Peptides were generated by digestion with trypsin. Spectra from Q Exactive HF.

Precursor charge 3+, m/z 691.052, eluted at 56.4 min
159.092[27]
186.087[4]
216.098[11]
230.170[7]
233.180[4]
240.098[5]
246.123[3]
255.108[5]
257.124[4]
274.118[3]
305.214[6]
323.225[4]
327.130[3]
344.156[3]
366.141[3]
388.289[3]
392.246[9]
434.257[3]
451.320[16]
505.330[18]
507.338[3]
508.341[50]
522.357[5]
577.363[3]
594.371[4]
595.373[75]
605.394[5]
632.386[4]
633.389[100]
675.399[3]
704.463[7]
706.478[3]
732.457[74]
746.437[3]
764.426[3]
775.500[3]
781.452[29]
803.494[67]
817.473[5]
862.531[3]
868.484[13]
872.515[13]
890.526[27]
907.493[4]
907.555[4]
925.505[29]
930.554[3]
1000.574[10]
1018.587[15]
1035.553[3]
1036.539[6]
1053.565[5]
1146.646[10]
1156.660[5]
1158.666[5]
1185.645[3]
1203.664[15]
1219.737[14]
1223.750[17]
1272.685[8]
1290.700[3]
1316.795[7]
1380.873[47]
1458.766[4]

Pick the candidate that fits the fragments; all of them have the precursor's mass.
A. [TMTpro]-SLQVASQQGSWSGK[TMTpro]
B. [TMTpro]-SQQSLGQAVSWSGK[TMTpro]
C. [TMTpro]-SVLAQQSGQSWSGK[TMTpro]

A, [TMTpro]-SLQVASQQGSWSGK[TMTpro].

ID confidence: very strong
Ion assignments:
451.320,y1
508.341,y2
595.373,y3
781.452,y4
868.484,y5
925.505,y6
1053.565,y7
392.246,b1
505.330,b2
633.389,b3
732.457,b4
803.494,b5
890.526,b6
1018.587,b7
1146.646,b8
1203.664,b9
1290.700,b10
577.363,y3-H2O
764.426,y4-NH3
907.493,y6-H2O
1035.553,y7-H2O
1036.539,y7-NH3
872.515,b6-H2O
1000.574,b7-H2O
1185.645,b9-H2O
1272.685,b10-H2O
1458.766,b11-H2O
605.394,a3
704.463,a4
775.500,a5
862.531,a6
186.087,internal QG
216.098,internal SQ
246.123,internal SW-CO
257.124,internal QQ
274.118,internal SW
344.156,internal SQQ
159.092,imm W
305.214,cleaved tag